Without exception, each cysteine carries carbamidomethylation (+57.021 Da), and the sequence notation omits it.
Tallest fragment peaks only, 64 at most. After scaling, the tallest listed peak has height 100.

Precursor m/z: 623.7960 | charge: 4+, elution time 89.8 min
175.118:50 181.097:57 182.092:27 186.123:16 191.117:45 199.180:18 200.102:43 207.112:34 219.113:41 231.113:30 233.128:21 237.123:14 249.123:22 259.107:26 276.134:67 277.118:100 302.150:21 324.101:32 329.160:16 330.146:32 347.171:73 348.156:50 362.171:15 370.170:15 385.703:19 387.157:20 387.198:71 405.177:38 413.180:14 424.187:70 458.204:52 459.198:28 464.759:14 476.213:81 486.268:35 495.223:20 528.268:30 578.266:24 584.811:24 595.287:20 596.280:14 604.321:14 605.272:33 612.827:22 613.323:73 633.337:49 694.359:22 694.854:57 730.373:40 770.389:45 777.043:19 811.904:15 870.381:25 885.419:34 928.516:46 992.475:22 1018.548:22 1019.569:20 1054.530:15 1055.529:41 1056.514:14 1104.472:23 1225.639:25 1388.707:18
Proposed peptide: YCGKPYTYAYGLGLN(+0.98)HFVPDR
Match confidence: 0.99
Formula: C116H162N28O32S
Error: -3.3 ppm
Share of listed intensity explained: 37%
Bonds covered: 15 of 20
Source protein: Retinoid isomerohydrolase (RPE65, Q16518)
Residues: 426-446
Neutral mass: 2491.155 Da
Ion assignments: y1 = 175.118; y3 = 387.198; y4 = 486.268; y5 = 633.337; y6 = 770.389; y6^2 = 385.703; y7 = 885.419; y9 = 1055.529; y9^2 = 528.268; y10^2 = 584.811; y11 = 1225.639; y11^2 = 613.323; y12 = 1388.707; y12^2 = 694.854; y13^2 = 730.373; y14^2 = 811.904; y17^2 = 992.475; y20^3 = 777.043; b2 = 324.101; b7 = 870.381; b9 = 1104.472; y3-NH3 = 370.170; y11-H2O^2 = 604.321; internal PYT = 362.171

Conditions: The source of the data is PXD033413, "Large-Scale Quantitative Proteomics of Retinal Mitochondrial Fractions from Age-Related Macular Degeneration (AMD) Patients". This one is from Homo sapiens. Proteins were digested with trypsin. Analysis was carried out on Orbitrap Fusion Lumos.